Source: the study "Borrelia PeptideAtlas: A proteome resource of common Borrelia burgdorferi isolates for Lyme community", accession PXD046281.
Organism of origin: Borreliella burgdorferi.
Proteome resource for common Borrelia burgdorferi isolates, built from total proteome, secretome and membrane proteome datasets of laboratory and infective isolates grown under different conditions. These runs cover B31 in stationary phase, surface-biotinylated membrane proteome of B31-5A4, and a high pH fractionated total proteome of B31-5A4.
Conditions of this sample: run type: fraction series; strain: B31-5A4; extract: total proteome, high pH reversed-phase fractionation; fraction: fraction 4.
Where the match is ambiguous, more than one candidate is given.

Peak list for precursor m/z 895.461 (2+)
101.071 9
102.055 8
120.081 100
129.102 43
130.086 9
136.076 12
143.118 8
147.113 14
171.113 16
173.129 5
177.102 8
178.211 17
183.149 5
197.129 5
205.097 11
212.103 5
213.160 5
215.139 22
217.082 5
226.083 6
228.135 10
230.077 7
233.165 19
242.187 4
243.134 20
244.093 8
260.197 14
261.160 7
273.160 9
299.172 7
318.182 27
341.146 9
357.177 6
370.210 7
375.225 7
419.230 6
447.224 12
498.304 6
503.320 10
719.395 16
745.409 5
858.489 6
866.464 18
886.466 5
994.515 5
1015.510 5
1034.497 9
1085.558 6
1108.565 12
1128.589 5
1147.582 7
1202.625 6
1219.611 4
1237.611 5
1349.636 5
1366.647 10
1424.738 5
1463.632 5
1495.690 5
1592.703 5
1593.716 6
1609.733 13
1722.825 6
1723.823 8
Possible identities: no confident match
Neutral mass: 1788.907 Da